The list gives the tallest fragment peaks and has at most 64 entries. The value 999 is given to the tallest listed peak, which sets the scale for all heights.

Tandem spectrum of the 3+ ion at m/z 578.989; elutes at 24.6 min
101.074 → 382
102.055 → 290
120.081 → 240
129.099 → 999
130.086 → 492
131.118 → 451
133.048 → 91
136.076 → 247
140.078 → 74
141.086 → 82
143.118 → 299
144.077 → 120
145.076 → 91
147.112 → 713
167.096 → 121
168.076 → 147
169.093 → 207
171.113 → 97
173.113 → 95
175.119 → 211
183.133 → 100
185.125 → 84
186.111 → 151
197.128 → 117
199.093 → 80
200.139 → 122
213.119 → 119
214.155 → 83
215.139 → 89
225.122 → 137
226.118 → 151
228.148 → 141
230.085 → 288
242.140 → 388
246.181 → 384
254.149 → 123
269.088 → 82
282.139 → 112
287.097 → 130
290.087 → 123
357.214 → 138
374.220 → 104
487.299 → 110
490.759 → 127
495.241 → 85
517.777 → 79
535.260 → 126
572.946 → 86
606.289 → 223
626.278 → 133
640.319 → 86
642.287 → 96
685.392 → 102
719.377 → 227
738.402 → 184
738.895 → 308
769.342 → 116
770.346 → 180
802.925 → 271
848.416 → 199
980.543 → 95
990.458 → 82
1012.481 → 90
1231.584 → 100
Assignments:
147.112 y1 +K
246.181 y2 +V
171.113 b1 +[Carbamidomethyl]-L
130.086 y1-NH3
357.214 y3-NH3
1231.584 b11-NH3
143.118 a1
Peptide: [Carbamidomethyl]-LQQSHPLSATQIQVK, probability 0.30; else another sequence or form, probability 0.70
Measured neutral mass: 1733.945 Da

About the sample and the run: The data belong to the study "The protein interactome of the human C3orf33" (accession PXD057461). Organism: Homo sapiens. Recorded for this sample: strain: U2OS; material: cells; genotype: stable expression of 3xFlag-tagged C3orf33; treatment: anti-Flag affinity purification; medium: DMEM high glucose with 10% FBS; extract: anti-Flag bead eluate (3xFlag peptide competition). Proteins were digested with trypsin. Instrument used: Q Exactive.